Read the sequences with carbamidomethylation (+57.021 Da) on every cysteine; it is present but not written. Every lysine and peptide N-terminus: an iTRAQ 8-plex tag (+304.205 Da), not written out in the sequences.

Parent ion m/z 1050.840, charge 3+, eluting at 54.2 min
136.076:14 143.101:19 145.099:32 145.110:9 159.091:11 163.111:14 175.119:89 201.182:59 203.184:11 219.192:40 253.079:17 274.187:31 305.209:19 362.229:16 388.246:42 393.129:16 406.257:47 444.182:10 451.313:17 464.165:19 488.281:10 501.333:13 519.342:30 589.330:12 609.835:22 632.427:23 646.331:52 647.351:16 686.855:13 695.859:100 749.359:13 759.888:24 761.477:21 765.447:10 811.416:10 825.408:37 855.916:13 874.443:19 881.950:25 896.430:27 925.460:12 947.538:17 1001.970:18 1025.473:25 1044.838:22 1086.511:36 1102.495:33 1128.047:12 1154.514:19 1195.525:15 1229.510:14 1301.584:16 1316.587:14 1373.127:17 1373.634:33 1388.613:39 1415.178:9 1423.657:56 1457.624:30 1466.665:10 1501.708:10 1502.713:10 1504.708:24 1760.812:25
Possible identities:
1. TILEADRDGDQMISFEEFCTALER 0.99
PTMs: only the fixed ones
Elemental formula: C127[13C]7H212N35[15N]O47S2
Backbone bonds with an ion: 18 of 23
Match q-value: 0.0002
Organism: Penaeus vannamei
Measured neutral mass: 3149.498 Da
Stretches of unproven order: A5-D6, R7-D8, G9-D10, A21-E23
Peak labels: 175.12 = y1+, 406.26 = b1+, 444.18 = internal DRDG, 488.28 = y4+, 501.33 = b2-H2O+, 519.34 = b2+, 589.33 = y5+, 609.84 = b8++, 632.43 = b3+, 686.86 = b10-H2O++, 695.86 = b10++, 749.36 = y6+, 759.89 = b11++, 761.48 = b4+, 825.41 = b12++, 881.95 = b13++, 896.43 = y7+, 925.46 = b14++, 947.54 = b6+, 1025.47 = y8+, 1044.84 = precursor-H2O+++, 1102.50 = y18++, 1128.05 = b17++, 1154.51 = y9+, 1195.53 = y20++, 1301.58 = y10+, 1316.59 = y22++, 1373.13 = y23++, 1373.63 = y23++ 13C, 1388.61 = y11+, 1415.18 = b22-H2O++, 1501.71 = y12+, 1502.71 = y12+ 13C, 1760.81 = y14+

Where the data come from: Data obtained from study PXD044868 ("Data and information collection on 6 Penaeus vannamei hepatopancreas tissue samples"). Source organism: Penaeus vannamei. Recorded for this sample: material: hepatopancreas; treatment: white spot syndrome virus infection; time: 12 h post infection. Digest: trypsin. Recorded on Q Exactive HF.